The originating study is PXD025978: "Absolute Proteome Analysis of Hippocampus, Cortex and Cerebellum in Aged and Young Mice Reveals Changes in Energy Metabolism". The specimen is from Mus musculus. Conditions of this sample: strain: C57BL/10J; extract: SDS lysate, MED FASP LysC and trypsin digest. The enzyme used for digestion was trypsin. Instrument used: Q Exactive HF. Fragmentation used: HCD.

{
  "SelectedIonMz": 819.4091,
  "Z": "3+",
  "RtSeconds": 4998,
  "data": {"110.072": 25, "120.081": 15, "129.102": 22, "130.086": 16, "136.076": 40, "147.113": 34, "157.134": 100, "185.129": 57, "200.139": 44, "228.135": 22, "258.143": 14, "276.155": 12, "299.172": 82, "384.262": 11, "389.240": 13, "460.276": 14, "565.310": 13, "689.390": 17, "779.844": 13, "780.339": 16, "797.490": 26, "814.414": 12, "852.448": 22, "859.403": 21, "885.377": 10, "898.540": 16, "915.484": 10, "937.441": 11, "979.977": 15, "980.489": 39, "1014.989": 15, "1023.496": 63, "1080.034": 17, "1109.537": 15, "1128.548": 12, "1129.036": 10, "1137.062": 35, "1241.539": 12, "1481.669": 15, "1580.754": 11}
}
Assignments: 147.113 (y1); 885.377 (y7); 1241.539 (y11); 779.844 (y14++); 797.490 (b7); 898.540 (b8); 129.102 (y1-H2O); 130.086 (y1-NH3); 120.081 (imm. F); 136.076 (imm. Y); 780.339 (y14++ isotope)
Call: LRLTVVDTPGYGDAINCRDCFK (0.60)